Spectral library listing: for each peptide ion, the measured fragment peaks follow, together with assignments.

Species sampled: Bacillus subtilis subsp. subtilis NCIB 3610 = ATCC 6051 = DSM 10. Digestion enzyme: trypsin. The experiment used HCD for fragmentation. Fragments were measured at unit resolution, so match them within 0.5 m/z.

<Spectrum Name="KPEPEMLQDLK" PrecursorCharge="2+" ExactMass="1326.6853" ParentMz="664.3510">
<mz>973.72 260.18 227.11 337.13 1068.43 1199.61 655.75 209.18 226.14 355.19 825.43 714.30 747.28 338.12 375.24 358.09 487.19 242.15 244.12 550.68 345.15 600.42 215.10 357.20 1102.56 616.23 697.15 1069.50 471.08 503.29 646.23 712.08 381.18 843.37 258.03 1051.43 373.15 393.21 599.33 488.06 356.21 826.76 444.46 472.23 217.09 453.30 346.13 320.13 941.07 636.26 371.02 581.13 647.36 294.22 201.12 1086.45 1181.58 452.11 553.33 468.87 486.11 228.08 282.20 956.29</mz>
<intensity>100 69 56 50 49 48 44 40 39 30 27 26 25 24 24 24 23 22 21 19 19 19 18 18 17 17 17 16 16 16 16 15 15 15 14 14 14 13 13 13 13 12 12 12 12 12 11 11 11 11 11 11 10 10 10 10 10 10 9 9 9 9 9 9</intensity>
<ann>"y(8)" "y(2)" "" "b(3)-18" "b(9)" "y(10)" "precursor-18(2+)" "b(2)-17" "b(2)" "b(3)" "b(7)" "" "y(6)" "" "y(3)" "" "" "y(2)-18" "" "" "" "y(10)(2+)" "" "y(3)-18" "y(9)" "y(5)" "" "b(9)+i" "" "y(4)" "" "" "" "" "" "b(9)-17" "" "" "y(5)-17" "" "" "" "" "" "" "" "" "" "" "" "" "" "" "" "" "" "b(10)" "b(4)" "a(5)" "" "" "" "" ""</ann>
</Spectrum>
How sure: 0.99

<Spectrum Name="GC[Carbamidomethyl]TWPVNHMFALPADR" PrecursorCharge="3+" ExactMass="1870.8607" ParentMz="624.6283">
<mz>684.50 989.61 242.17 458.12 842.42 789.31 777.57 228.12 225.16 920.42 642.51 400.18 513.33 218.11 550.25 586.38 260.14 201.11 1007.52 319.09 571.34 1100.54 487.19 616.02 311.19 579.20 229.55 706.35 288.17 790.55 675.56 448.22 828.52 741.34 371.17 459.09 529.26 511.23 798.71 1057.45 398.19 270.14 389.14 249.17 252.12 441.16 301.02 477.14 827.75 921.38 575.25 607.26 341.48 797.37 420.09 1171.59 598.13 768.79 342.24 635.94 383.10 606.35 210.01 971.55</mz>
<intensity>100 96 55 29 27 24 21 19 18 17 17 16 14 14 13 11 11 10 10 10 10 9 9 9 9 9 9 9 9 9 8 8 8 8 8 8 8 7 7 7 7 7 7 7 7 6 6 6 6 6 6 6 6 6 5 5 5 5 5 5 5 5 5 5</intensity>
<ann>"y(12)(2+)" "" "" "y(4)" "" "y(7)" "y(13)(2+)" "" "" "y(8)" "y(6) or b(11)-18(2+)" "" "" "b(2)" "" "y(10)(2+)" "" "" "" "b(3)" "y(5)" "" "b(4)-18" "b(10)(2+)" "" "" "y(4)(2+)" "" "" "" "y(12)-18(2+)" "" "" "" "" "y(4)+i" "y(9)(2+)" "" "" "y(9)" "" "" "" "" "" "y(4)-17" "b(3)-18" "" "y(14)(2+)" "y(8)+i" "" "" "" "b(7)-18" "" "y(10)" "" "" "" "y(11)(2+)" "" "" "" ""</ann>
</Spectrum>
How sure: 0.99

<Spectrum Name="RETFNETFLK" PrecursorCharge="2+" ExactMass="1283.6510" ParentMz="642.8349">
<mz>1025.35 777.43 260.23 997.39 878.23 227.19 530.07 417.08 430.25 286.14 243.04 1110.56 860.23 258.20 495.12 1138.53 244.12 399.20 534.30 358.09 508.53 624.95 272.17 579.10 493.65 431.13 401.16 879.09 615.25 226.11 593.94 288.17 383.25 634.36 421.75 318.25 344.29 484.11 316.11 279.22 512.33 201.09 648.24 284.23 400.03 245.09 850.34 275.12 215.04 407.23 230.57 373.22 411.99 213.23 242.10 425.03 490.20 312.09 409.29 372.14 1026.33 241.15 749.27 502.18</mz>
<intensity>100 92 72 64 63 59 59 58 54 53 49 49 48 44 44 44 44 41 41 40 40 38 37 37 36 35 35 34 34 34 33 33 33 32 32 32 32 32 31 31 30 30 29 29 29 29 28 28 28 27 27 27 27 26 26 26 26 26 25 25 25 25 24 24</intensity>
<ann>"b(8)" "b(6)" "y(2)" "" "b(7)" "" "" "" "" "b(2)" "" "" "" "a(2)" "" "b(9)" "" "" "b(4)" "" "y(4)" "" "" "" "" "" "" "b(7)+i" "" "" "" "" "" "" "" "" "" "" "" "" "" "" "b(5)" "" "" "" "a(7)" "" "" "y(3)" "" "" "" "" "y(2)-18" "" "y(4)-18" "" "" "" "b(8)+i" "" "a(6)" ""</ann>
</Spectrum>
How sure: 0.99